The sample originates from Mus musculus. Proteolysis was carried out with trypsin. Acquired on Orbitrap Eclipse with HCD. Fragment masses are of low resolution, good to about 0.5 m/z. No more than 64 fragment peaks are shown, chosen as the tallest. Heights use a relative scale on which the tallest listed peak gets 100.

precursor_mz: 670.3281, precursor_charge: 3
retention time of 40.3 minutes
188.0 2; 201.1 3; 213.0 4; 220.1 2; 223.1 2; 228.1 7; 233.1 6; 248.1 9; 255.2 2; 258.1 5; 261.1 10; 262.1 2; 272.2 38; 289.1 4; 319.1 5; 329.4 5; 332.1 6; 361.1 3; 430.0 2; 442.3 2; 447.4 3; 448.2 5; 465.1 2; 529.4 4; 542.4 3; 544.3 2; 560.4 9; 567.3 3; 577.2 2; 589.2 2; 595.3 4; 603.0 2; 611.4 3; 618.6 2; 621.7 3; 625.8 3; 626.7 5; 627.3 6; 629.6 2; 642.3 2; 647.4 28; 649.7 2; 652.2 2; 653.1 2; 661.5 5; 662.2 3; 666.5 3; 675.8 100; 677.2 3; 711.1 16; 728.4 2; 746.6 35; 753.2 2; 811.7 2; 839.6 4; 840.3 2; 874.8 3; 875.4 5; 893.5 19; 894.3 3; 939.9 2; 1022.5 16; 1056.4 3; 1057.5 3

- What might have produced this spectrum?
  #1 MEAGEAAPPVGAGGRPGGGWGK, firm, 99%

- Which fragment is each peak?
  y15++ 675.8
y17++ 746.6
y16++ 711.1
b2 261.1
y19+++ 560.4
a2 233.1
b3 332.1
y19++ 839.6
b7-H2O 642.3
b6 589.2

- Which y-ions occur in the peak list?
  y15, y16, y17 and y19.

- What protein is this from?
  Potassium channel tetramerisation domain containing 17 (Kctd17, E0CYQ0), residues 3 to 24.

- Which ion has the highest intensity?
  m/z 675.8 = y15++; the last 15 residues (PPVGAGGRPGGGWGK), charge 2+.

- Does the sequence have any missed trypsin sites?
  Missed cleavages: none.